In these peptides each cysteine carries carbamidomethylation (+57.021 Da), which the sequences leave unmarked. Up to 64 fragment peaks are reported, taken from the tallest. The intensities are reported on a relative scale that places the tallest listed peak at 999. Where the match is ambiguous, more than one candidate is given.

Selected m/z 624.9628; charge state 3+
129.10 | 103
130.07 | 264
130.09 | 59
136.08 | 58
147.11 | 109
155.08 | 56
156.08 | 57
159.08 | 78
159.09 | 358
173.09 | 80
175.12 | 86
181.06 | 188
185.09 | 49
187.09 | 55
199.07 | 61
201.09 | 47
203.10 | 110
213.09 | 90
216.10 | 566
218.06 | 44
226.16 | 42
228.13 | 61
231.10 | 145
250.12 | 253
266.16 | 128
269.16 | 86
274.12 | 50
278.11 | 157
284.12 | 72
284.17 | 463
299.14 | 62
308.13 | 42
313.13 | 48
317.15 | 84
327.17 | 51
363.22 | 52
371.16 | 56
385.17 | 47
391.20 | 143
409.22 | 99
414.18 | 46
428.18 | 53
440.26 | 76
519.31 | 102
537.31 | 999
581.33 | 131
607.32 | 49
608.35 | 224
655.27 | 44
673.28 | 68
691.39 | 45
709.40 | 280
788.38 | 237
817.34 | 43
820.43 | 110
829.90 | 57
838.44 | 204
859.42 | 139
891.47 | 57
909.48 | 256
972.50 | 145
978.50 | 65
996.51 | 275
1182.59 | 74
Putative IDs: {"SQTETGSWSAETAPGVHK": "firm"}
Mods: none | Elemental formula: C79H121N23O30 | Monoisotopic mass: 1871.8650 Da | Error: +0.9 ppm | Share of listed intensity explained: 66% | Cleavages seen: 12 of 17 | Taxon: Homo sapiens
Matched peaks:
537.31: y5
216.10: b2
284.17: y2
159.09: immonium W
709.40: y7
996.51: y10
909.48: y9
608.35: y6
838.44: y8
231.10: internal TE
266.16: y2-H2O
820.43: y8-H2O
203.10: internal TE-CO
147.11: y1
129.10: y1-H2O
213.09: internal TE-H2O
269.16: y5++
317.15: b3
173.09: internal TA
159.08: internal TG
440.26: y4
1182.59: y11
673.28: b7-H2O
978.50: y10-H2O
299.14: b3-H2O
199.07: b2-NH3
130.09: y1-NH3
891.47: y9-H2O
155.08: internal PG
428.18: b4-H2O
327.17: internal TAPG
274.12: internal SW
201.09: internal AE
691.39: y7-H2O

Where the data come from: Taxon: Homo sapiens. The sample: clinical group: histologically normal; time: adult; material: CD4+ T cells; extract: basic reversed-phase peptide fractionation; method: basic reversed-phase fractionation, LTQ Orbitrap Elite; fraction: 23. Fragmented by HCD.